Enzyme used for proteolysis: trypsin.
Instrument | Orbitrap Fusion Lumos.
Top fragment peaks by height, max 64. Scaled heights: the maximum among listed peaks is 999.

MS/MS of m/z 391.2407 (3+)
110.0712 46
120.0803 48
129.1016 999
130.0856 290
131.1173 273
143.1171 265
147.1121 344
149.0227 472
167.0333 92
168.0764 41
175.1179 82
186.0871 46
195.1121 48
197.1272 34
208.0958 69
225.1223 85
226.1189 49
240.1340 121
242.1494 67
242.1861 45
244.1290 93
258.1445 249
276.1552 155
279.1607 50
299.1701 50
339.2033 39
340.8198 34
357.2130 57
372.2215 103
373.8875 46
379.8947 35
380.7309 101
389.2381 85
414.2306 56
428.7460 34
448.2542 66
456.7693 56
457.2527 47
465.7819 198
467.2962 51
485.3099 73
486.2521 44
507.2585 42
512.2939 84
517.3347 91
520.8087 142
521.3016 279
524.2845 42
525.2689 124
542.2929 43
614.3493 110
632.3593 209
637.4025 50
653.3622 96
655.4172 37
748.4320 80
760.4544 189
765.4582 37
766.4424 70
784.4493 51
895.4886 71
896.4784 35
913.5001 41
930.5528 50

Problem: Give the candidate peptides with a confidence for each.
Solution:
1. LQGLKDKIEK - 0.99

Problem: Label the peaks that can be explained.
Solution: 147.1121 y1 +K, 276.1552 y2 +E, 389.2381 y3 +I, 517.3347 y4 +K, 632.3593 y5 +D, 760.4544 y6 +K, 380.7309 y6(2+), 930.5528 y8 +GL, 465.7819 y8(2+), 242.1494 b2 +LQ, 299.1701 b3 +G, 129.1016 y1-18, 130.0856 y1-17, 258.1445 y2-18, 614.3493 y5-18, 372.2215 y6-17(2+), 520.8087 y9-18(2+), 521.3016 y9-17(2+), 225.1223 b2-17, 765.4582 b7-18, 766.4424 b7-17, 186.0871 int. QG, 242.1861 int. LK, 244.1290 int. KD, 357.2130 int. LKD, 414.2306 int. GLKD, 485.3099 int. LKDK, 486.2521 int. DKIE

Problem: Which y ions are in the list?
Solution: y1, y2, y3, y4, y5, y6 and y8.

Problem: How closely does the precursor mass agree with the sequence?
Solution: The theoretical value, m/z 391.2397, yields a relative error of +2.6 ppm.